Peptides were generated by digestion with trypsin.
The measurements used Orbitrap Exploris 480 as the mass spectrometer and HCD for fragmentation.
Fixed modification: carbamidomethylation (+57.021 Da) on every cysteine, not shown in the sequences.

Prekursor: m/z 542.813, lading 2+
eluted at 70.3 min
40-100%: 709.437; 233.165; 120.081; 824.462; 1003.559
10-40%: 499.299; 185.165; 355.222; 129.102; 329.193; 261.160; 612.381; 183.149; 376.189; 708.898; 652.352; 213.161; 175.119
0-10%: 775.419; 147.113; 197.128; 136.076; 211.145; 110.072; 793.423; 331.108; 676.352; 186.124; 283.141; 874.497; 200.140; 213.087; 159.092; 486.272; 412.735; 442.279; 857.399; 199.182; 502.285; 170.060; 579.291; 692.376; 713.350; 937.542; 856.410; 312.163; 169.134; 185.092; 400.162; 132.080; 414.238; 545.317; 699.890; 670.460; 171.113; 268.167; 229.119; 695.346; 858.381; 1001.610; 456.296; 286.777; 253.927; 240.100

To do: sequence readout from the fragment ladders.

Precursor m/z 542.813, charge 2+, neutral mass 1083.611 Da.

y ladder (C-terminus first), start = water + proton (19.018):
y1 175.119: +156.101 = R
y3 329.193: +154.074 = a gap, perhaps G + P
y4 442.279: +113.086 = L/I
y5 499.299: +57.020 = G
y6 612.381: +113.082 = L/I
y7 709.437: +97.056 = P
y8 824.462: +115.025 = D
y9 937.542: +113.080 = L/I
From the final y ion to the full peptide (MH+): 147.08 = F

Reading the b ions from the N-terminus, with a proton (1.007) as the start:
b2 261.160: +260.153 = a gap, perhaps F + L/I
b3 376.189: +115.029 = D

Together the steps give FLDPLGL(154.074 Da)R, with each open stretch written as its mass. Each L may be isoleucine.

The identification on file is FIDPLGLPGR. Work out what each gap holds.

PG weighs 154.074, for the gap of 154.074.
Whole peptide: calculated 1083.608 Da, measured 1083.611.

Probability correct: 99%
Annotated peaks: 120.081 (imm(F)), 171.113 (int. LG), 175.119 (y(1)), 183.149 (int. PL-CO), 185.092 (int. DP-CO), 211.145 (int. PL), 213.087 (int. DP), 229.119 (int. ID), 233.165 (a(2)), 261.160 (b(2)), 268.167 (int. PLG), 329.193 (y(3)), 355.222 (y(7)++), 376.189 (b(3)), 412.735 (y(8)++), 442.279 (y(4)), 499.299 (y(5)), 612.381 (y(6)), 709.437 (y(7)), 824.462 (y(8)), 937.542 (y(9))